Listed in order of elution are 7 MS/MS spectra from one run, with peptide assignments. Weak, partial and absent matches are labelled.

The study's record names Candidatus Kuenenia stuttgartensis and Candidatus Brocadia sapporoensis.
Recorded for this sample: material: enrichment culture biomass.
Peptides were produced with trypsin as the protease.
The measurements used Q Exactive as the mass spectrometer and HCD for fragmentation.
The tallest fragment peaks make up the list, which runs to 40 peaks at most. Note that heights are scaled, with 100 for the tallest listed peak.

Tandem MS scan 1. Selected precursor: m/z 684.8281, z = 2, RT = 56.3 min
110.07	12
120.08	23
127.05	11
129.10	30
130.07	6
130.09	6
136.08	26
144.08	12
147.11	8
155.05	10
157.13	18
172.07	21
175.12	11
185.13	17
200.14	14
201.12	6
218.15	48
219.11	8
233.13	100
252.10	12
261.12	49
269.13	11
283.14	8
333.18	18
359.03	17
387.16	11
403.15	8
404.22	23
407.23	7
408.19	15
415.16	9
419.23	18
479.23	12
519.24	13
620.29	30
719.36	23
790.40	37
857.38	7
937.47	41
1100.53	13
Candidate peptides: unidentified

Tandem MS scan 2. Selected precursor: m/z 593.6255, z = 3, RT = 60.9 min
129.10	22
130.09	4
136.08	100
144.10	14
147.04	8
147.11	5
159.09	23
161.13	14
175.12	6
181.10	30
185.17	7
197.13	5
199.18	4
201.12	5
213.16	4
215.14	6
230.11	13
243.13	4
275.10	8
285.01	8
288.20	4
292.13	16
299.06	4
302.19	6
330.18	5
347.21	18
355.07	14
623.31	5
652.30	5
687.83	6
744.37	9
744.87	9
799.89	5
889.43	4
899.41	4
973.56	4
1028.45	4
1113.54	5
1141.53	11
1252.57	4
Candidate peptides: unidentified

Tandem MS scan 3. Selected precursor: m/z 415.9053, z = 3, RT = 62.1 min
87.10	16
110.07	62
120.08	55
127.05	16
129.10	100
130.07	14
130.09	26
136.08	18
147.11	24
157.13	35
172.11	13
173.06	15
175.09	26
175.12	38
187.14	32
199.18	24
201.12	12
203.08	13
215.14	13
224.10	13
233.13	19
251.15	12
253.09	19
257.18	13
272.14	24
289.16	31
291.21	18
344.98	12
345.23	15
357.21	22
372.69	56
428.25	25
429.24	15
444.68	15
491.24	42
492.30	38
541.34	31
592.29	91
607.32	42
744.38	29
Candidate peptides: {"ALKDLITW[+15.9949]NR": 0.90}
Precursor mass error: +5.1 ppm | Bonds covered: 6 of 9 | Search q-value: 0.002
Matched peaks: 175.12 -> y1, 289.16 -> y2, 491.24 -> y3, 592.29 -> y4, 428.25 -> b4, 541.34 -> b5, 272.14 -> y2-NH3, 157.13 -> a2, 357.21 -> LKD internal

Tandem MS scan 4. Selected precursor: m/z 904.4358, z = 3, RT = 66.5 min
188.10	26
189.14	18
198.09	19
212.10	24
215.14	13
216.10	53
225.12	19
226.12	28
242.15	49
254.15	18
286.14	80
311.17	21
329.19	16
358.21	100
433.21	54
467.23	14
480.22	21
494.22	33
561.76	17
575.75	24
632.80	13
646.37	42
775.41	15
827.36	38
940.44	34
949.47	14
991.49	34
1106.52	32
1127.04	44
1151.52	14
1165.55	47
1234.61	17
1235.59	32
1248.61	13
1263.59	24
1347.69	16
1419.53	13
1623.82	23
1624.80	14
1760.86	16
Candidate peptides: {"NTLEPEEHHFELKDSEEPNLFR as its M+1 isotope": 0.99}
Bonds covered: 12 of 21 | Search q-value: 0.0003
Matched peaks: 646.37 -> y5, 775.41 -> y6, 991.49 -> y8, 1106.52 -> y9, 1234.61 -> y10, 1347.69 -> y11, 1623.82 -> y13, 1760.86 -> y14, 949.47 -> y15^2, 1127.04 -> y18^2, 216.10 -> b2, 329.19 -> b3, 198.09 -> b2-H2O, 311.17 -> b3-H2O, 188.10 -> a2

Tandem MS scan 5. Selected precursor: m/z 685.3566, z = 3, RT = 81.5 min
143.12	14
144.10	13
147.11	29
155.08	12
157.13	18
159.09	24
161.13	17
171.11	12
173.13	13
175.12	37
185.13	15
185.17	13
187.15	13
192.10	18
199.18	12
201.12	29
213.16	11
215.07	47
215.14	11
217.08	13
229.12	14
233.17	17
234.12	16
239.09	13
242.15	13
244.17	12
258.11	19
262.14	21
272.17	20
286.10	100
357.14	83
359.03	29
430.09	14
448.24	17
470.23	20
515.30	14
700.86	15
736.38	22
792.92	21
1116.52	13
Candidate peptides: {"[+27.9949]-DAAAILAGVKESHDSISVDK": 0.85, "something unlisted": 0.15}
Precursor mass error: +7.4 ppm | Bonds covered: 10 of 19 | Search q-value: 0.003
Matched peaks: 147.11 -> y1, 262.14 -> y2, 448.24 -> y4, 1116.52 -> y10, 700.86 -> y13^2, 736.38 -> y14^2, 792.92 -> y15^2, 215.07 -> b2, 286.10 -> b3, 357.14 -> b4, 470.23 -> b5, 258.11 -> a3, 157.13 -> AI-CO internal, 173.13 -> SI-CO internal, 185.13 -> AI internal, 201.12 -> SI internal, 217.08 -> ES internal, 242.15 -> LAG internal

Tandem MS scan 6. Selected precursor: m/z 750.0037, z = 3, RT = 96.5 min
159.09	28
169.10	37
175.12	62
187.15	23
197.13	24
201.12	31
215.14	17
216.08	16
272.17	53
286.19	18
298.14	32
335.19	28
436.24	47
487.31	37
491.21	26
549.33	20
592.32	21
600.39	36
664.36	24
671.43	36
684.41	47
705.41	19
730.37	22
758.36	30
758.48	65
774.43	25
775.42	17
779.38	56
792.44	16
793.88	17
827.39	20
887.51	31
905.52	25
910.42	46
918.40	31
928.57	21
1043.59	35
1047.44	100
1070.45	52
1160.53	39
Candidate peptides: {"C[+57.0215]IPHPGIC[+57.0215]EIC[+57.0215]MDDITSTK as its M+1 isotope": 0.90}
Bonds covered: 7 of 18 | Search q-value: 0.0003
Matched peaks: 335.19 -> y3, 436.24 -> y4, 549.33 -> y5, 664.36 -> y6, 779.38 -> y7, 910.42 -> y8, 1070.45 -> y9

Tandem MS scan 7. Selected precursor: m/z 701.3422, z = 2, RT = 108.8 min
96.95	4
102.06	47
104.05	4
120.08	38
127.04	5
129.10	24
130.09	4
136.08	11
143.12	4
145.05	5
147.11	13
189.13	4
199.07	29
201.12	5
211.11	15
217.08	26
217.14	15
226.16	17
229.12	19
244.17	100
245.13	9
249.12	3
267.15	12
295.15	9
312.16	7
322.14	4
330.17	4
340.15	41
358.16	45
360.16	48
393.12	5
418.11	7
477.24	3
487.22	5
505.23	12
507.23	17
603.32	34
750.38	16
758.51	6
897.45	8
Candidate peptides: {"[+27.9949]-ISEFFFPFDPK": 0.85, "IS[+27.9949]EFFFPFDPK": 0.05}
Too few site-determining ions to place the modification firmly.
Precursor mass error: +3.3 ppm | Bonds covered: 7 of 10
Matched peaks, assuming the first: 147.11 -> y1, 244.17 -> y2, 603.32 -> y5, 750.38 -> y6, 897.45 -> y7, 229.12 -> b2, 358.16 -> b3, 505.23 -> b4, 129.10 -> y1-H2O, 130.09 -> y1-NH3, 226.16 -> y2-H2O, 211.11 -> b2-H2O, 340.15 -> b3-H2O, 487.22 -> b4-H2O, 201.12 -> a2, 330.17 -> a3, 477.24 -> a4, 199.07 -> SE-H2O internal, 217.08 -> SE internal, 245.13 -> FP internal, 267.15 -> FF-CO internal, 295.15 -> FF internal, 360.16 -> PFD internal, 507.23 -> FPFD internal, 102.06 -> imm E, 120.08 -> imm F